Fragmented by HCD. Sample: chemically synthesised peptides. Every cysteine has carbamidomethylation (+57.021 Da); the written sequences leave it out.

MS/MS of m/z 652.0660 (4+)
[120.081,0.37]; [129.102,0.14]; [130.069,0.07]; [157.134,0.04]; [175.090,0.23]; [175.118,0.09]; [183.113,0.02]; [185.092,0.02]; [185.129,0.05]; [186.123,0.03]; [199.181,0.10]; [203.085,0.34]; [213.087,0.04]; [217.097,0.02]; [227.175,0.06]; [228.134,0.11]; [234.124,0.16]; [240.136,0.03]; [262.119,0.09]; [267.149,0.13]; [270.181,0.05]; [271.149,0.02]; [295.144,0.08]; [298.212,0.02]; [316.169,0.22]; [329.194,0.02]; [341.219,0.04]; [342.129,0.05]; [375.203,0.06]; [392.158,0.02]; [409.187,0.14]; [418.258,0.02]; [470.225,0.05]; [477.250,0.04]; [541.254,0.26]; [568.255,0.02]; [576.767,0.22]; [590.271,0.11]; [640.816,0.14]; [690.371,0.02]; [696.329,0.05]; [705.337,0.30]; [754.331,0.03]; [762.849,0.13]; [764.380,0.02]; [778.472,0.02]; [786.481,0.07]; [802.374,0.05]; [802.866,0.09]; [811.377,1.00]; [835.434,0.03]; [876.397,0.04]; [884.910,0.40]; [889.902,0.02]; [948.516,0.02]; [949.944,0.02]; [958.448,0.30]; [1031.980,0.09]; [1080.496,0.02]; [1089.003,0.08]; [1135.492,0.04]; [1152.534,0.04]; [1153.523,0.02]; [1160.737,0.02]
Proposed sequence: MALLNFFFPDEKPYSEEESRR - 99%
PTMs: none
Elemental formula: C118H173N29O36S
Share of listed intensity explained: 89%
Residues the ladder does not order: M1-A2, P13-R20
Fragment ions: {"811.38": "y13^2+", "884.91": "y14^2+", "120.08": "imm. F", "203.09": "b2", "705.34": "y11^2+", "958.45": "y15^2+", "541.25": "y13^3+", "175.09": "a2", "576.77": "y9^2+", "316.17": "b3", "234.12": "int(NF-CO)", "640.82": "y10^2+", "409.19": "int(NFF)", "267.15": "int(FF-CO)", "762.85": "y12^2+", "590.27": "y14^3+", "228.13": "int(LN)", "199.18": "int(LL-CO)", "802.87": "y13-NH3^2+", "1031.98": "y16^2+", "262.12": "int(NF)", "175.12": "y1", "295.14": "int(FF)", "1089.00": "y17^2+", "375.20": "int(LNF)", "227.18": "int(LL)", "802.37": "y13-H2O^2+", "470.23": "int(PDEK)", "696.33": "y11-H2O^2+", "342.13": "int(PDE)", "185.13": "int(AL)", "876.40": "y14-NH3^2+", "157.13": "int(AL-CO)", "341.22": "int(LLN)", "1135.49": "y9-NH3", "1152.53": "y9", "213.09": "int(PD)", "754.33": "y12-NH3^2+", "1080.50": "y17-NH3^2+", "185.09": "int(PD-CO)", "298.21": "int(ALL)", "690.37": "b6", "568.26": "y9-NH3^2+"}